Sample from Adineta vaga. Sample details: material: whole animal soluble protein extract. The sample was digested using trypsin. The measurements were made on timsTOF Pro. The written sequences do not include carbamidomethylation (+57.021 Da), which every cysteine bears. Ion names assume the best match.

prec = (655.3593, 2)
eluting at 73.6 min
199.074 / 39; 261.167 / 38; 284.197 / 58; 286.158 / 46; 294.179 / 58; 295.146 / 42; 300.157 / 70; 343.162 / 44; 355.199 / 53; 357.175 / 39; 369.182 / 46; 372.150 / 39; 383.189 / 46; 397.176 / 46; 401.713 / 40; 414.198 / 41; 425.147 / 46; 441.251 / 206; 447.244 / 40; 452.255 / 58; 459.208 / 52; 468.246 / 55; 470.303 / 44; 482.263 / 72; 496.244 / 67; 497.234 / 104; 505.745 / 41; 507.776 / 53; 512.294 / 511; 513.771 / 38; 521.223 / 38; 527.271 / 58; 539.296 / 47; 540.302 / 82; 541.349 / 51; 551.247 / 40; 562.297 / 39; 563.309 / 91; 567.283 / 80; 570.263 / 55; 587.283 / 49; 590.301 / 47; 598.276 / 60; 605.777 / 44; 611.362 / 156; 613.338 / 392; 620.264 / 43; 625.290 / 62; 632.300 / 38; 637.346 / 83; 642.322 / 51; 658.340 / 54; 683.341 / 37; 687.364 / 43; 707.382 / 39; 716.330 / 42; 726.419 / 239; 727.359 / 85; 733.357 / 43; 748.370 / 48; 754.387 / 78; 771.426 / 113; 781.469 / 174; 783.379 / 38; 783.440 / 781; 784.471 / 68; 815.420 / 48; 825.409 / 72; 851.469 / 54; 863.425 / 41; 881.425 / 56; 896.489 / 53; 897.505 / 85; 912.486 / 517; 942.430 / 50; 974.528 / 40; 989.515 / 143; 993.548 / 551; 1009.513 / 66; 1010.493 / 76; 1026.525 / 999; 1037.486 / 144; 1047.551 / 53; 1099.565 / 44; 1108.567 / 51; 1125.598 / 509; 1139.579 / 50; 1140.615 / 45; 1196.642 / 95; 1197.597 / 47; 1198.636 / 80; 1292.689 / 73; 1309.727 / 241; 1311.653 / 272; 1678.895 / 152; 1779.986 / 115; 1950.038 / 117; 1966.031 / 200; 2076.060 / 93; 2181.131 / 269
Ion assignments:
294.179	y(2) +FK
441.251	y(3) +F
512.294	y(4) +A
613.338	y(5) +T
726.419	y(6) +L
783.440	y(7) +G
912.486	y(8) +E
1026.525	y(9) +N
513.771	y(9)++
1125.598	y(10) +V
563.309	y(10)++
1196.642	y(11) +A
284.197	b(3) +IAV
355.199	y(6)-NH3++
1009.513	y(9)-NH3
1108.567	y(10)-NH3
590.301	y(11)-NH3++
567.283	b(6)-NH3
851.469	b(9)-H2O
1309.727	parent
295.146	FF internal
300.157	EGL internal
343.162	VNE internal
414.198	AVNE internal
Best match: IAVNEGLTAFFK
Certainty: 99%
Calculated monoisotopic mass: 1308.7078 Da
Precursor error: -2.9 ppm
Matched intensity: 48%
Bonds covered: 10 of 11
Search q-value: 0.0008